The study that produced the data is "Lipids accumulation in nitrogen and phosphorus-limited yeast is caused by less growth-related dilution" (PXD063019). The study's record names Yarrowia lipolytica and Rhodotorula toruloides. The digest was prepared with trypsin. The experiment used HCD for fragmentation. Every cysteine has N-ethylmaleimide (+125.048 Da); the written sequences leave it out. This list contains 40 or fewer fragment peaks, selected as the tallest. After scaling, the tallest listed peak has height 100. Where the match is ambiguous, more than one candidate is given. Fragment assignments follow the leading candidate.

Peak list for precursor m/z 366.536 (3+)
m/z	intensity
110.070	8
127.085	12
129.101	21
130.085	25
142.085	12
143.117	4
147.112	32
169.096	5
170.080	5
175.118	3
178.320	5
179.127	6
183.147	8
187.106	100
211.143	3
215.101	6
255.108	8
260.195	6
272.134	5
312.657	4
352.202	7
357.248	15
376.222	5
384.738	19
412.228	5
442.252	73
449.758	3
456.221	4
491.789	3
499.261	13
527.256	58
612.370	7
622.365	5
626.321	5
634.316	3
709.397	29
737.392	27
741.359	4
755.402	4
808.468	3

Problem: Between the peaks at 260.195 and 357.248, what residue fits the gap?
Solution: A residue mass of 97.053, that of proline (P), matches the observed gap of 97.053.

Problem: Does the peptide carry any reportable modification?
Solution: Negative.

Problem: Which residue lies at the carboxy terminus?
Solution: Lysine (K)

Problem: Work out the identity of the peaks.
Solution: 147.112 [y1] | 260.195 [y2] | 357.248 [y3] | 179.127 [y3²⁺] | 612.370 [y6] | 384.738 [y7²⁺] | 442.252 [y8²⁺] | 491.789 [y9²⁺] | 215.101 [b2] | 129.101 [y1-H2O] | 130.085 [y1-NH3] | 376.222 [y7-NH3²⁺] | 187.106 [a2] | 169.096 [int AP] | 183.147 [int PL-CO] | 211.143 [int PL] | 272.134 [int DR] | 412.228 [int RPSA] | 456.221 [int DRPS]

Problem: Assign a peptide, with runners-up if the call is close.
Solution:
#1 DVDRPSAPLK (99%)

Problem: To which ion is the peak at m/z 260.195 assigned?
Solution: The ion y2 accounts for m/z 260.195: the last 2 residues (LK), charge 1+.